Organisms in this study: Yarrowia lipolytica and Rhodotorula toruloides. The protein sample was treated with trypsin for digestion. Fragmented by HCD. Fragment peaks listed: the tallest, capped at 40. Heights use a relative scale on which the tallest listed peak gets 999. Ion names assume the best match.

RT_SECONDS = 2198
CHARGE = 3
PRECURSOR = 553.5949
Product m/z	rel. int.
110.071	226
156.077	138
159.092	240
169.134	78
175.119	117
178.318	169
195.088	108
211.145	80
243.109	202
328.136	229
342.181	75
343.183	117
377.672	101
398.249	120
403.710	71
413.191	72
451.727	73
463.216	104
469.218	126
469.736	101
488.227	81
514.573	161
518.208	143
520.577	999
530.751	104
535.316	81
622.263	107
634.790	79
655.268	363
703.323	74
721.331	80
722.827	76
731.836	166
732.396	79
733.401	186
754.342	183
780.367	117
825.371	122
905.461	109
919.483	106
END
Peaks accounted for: [(110.071, "H immonium"), (169.134, "a2"), (175.119, "y1"), (195.088, "internal GH"), (328.136, "y4²⁺"), (377.672, "y5²⁺"), (413.191, "y6²⁺"), (469.218, "y11³⁺"), (469.736, "y7²⁺"), (488.227, "y12³⁺"), (518.208, "y3"), (520.577, "y13³⁺"), (622.263, "internal PGHTND"), (634.790, "y10²⁺"), (655.268, "y4"), (703.323, "y11²⁺"), (721.331, "b7"), (722.827, "y12-H2O²⁺"), (731.836, "y12²⁺"), (754.342, "y5"), (780.367, "y13²⁺"), (825.371, "y6"), (905.461, "b9")]
Leading candidate: VPGHTNDLAVHC(+125.05)DR (prob. 99%)
Mods: N-ethylmaleimide on C12 | Molecular formula: C69H107N23O23S | Monoisotopic mass: 1657.7631 Da | Mass error: -0.1 ppm | Matched intensity: 65% | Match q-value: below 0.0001 | Neutral mass: 1657.763 Da